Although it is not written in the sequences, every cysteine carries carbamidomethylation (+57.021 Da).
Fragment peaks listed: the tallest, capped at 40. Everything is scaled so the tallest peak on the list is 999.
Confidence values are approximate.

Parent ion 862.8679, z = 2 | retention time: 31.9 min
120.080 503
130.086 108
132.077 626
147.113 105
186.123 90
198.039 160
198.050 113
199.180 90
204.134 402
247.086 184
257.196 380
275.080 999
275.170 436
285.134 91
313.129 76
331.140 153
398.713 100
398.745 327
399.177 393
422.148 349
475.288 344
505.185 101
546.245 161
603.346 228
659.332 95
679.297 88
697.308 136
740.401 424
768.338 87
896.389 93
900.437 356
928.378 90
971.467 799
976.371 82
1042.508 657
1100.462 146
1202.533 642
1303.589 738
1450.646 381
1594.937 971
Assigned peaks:
y1: 147.11
y2: 204.13
y3: 275.17
y5: 475.29
y6: 603.35
y7: 740.40
y8: 900.44
y9: 971.47
y10: 1042.51
y11: 1202.53
y12: 1303.59
y13: 1450.65
b2: 275.08
b3: 422.15
y1-NH3: 130.09
y2-H2O: 186.12
b4-H2O: 505.19
a2: 247.09
F immonium: 120.08
Proposed sequence: NCFTCAACHQSLAGK
Chance of being right: 0.99
Theoretical neutral mass: 1723.7229 Da; Protein's organism: Schistosoma mansoni

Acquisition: The sample was prepared from Schistosoma mansoni. Reanalysis of shotgun proteomics data from dissected esophageal fragments of adult Schistosoma mansoni worms, aimed at characterising esophageal gland proteins (such as MEG proteins) as potential vaccine antigens. The original design compared esophageal fragments with the posterior male body as a reference proteome. Experimental condition: material: esophageal fragment of adult worm; time: adult, 45 days after mouse infection. Enzyme used for proteolysis: trypsin. The mass spectrometer used for acquisition was Q Exactive HF.